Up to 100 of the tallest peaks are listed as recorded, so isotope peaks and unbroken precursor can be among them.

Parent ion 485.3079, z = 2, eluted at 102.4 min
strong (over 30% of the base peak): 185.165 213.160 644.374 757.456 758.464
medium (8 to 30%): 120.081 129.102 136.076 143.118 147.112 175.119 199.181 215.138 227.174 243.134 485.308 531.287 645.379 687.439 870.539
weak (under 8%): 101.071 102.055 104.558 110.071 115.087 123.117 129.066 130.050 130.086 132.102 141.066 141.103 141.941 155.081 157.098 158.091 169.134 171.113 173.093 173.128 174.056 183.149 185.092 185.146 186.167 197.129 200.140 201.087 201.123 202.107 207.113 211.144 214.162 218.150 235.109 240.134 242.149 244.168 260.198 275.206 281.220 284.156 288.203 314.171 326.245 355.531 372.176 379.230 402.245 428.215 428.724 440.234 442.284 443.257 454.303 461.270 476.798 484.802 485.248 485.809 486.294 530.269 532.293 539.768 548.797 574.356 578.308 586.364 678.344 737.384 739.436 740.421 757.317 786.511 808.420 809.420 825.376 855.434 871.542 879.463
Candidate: VLLLENLR - 99%
Modifications: none
Elemental formula: C44H80N12O12
Theoretical neutral mass: 968.6019 Da
Precursor mass error: -0.6 ppm
Share of listed intensity explained: 61%
Cleavages seen: 7 of 7
Precursor neutral mass: 968.601 Da
Termini: one end was not made by the enzyme
Peak identities:
y(1) 175.12
y(2) 288.20
y(3) 402.25
y(4) 531.29
y(5) 644.37
y(6) 757.46
y(6)²⁺ 379.23
y(7) 870.54
b(2) 213.16
b(3) 326.25
y(1)-NH3 158.09
a(2) 185.17
precursor-NH3²⁺ 476.80
precursor²⁺ 485.31
internal-LL-CO 199.18
internal-LE-CO 215.14
internal-LL 227.17
internal-LE 243.13
Imm-E 102.06
a(2) iso1 186.17
b(2) iso1 214.16
precursor²⁺ iso1 485.81
y(4) iso1 532.29
y(5) iso1 645.38
y(6) iso1 758.46
y(7) iso1 871.54

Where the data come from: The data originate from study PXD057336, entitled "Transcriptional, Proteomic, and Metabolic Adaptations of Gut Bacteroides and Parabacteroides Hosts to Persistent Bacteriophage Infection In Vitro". Protease used: trypsin. Precursors were fragmented using HCD; instrument: Orbitrap Exploris 480.